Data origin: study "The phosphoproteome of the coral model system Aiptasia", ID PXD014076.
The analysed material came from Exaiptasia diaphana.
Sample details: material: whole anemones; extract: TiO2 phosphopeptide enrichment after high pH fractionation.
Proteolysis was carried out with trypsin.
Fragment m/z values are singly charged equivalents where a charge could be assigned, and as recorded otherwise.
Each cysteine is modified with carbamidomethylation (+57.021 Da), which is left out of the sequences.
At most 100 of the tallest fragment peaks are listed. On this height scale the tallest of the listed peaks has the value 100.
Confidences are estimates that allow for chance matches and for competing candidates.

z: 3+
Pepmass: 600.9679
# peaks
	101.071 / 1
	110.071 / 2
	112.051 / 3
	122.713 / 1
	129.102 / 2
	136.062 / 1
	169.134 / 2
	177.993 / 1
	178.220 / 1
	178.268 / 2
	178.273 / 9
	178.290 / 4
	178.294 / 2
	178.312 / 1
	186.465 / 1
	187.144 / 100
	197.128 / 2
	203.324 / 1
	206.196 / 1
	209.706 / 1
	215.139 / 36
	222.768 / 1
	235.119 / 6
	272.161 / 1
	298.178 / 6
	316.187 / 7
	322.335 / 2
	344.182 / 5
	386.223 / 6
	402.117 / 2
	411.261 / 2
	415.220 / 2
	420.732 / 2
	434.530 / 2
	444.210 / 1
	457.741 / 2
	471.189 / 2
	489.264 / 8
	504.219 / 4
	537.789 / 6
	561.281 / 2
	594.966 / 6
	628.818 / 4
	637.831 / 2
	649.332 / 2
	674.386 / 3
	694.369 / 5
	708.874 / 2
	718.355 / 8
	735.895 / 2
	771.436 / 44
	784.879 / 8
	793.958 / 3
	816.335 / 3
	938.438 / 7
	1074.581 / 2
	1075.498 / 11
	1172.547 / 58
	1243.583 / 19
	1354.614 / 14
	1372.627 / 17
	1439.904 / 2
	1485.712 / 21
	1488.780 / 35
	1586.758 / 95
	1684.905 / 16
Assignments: 110.07 [immonium H]; 187.14 [a2]; 197.13 [b2-18]; 215.14 [b2]; 235.12 [int(PH)]; 298.18 [b3-18]; 316.19 [b3]; 344.18 [int(TIE)]; 386.22 [y7(2+)]; 402.12 [int(PHS(+79.97))]; 411.26 [b4-18]; 415.22 [int(TIEA)]; 420.73 [y8-98(2+)]; 489.26 [y9-98(2+)]; 537.79 [y10-98(2+)]; 594.97 [precursor-18(3+)]; 637.83 [y12-98(2+)]; 674.39 [y6]; 694.37 [y13-98(2+)]; 771.44 [y7]; 784.88 [y14-18(2+)]; 938.44 [y8]; 1075.50 [y9]; 1172.55 [y10]; 1243.58 [y11]; 1354.61 [y12-18]; 1372.63 [y12]; 1485.71 [y13]; 1488.78 [y14-98]; 1586.76 [y14]
Sequences that fit: {"TLTIEAPHS(+79.97)PPTLSTR": "secure"}
Chemical formula: C75H126N21O28P; Bond coverage: 9 of 15; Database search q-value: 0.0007; Protein match: SH2 domain-containing protein (A0A913WW29); Position in protein: 432-447; Species: Exaiptasia diaphana; Observed mass: 1799.882 Da